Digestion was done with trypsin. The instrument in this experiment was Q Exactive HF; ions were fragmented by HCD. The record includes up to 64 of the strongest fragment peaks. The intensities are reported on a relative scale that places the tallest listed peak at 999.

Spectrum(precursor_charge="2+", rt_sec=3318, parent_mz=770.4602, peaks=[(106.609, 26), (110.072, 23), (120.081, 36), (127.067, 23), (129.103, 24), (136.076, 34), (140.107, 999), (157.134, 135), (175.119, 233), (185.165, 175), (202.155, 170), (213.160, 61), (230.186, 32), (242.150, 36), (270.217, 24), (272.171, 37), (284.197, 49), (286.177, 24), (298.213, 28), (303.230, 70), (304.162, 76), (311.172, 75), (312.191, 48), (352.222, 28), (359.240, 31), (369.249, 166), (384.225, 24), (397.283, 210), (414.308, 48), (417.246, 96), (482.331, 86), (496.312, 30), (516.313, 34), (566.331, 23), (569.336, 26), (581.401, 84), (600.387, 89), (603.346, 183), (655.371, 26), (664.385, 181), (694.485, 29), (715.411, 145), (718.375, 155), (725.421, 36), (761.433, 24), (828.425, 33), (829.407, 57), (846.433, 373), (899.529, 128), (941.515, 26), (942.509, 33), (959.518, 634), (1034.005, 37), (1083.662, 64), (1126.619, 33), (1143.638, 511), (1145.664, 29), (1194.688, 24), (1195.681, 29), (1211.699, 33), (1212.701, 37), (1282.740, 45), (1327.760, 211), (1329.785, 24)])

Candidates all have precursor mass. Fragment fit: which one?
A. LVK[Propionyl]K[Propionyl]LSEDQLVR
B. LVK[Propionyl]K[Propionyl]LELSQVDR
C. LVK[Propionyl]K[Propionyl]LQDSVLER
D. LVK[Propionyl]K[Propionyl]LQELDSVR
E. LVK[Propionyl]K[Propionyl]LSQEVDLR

C: LVK[Propionyl]K[Propionyl]LQDSVLER.

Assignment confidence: probable, 90%
Fragment annotation: 175.12 [y(1)]; 185.17 [a(2)]; 213.16 [b(2)]; 242.15 [int(LQ)]; 270.22 [int(K[Propionyl]L-28)]; 284.20 [int(VK[Propionyl])]; 298.21 [int(K[Propionyl]L)]; 304.16 [y(2)]; 369.25 [int(K[Propionyl]K[Propionyl])]; 397.28 [b(3)]; 417.25 [y(3)]; 482.33 [int(K[Propionyl]K[Propionyl]L)]; 516.31 [y(4)]; 581.40 [b(4)]; 603.35 [y(5)]; 664.39 [y(10)^2]; 694.49 [b(5)]; 718.38 [y(6)]; 828.43 [y(7)-18]; 829.41 [y(7)-17]; 846.43 [y(7)]; 941.52 [y(8)-18]; 959.52 [y(8)]; 1126.62 [y(9)-17]; 1143.64 [y(9)]; 1327.76 [y(10)]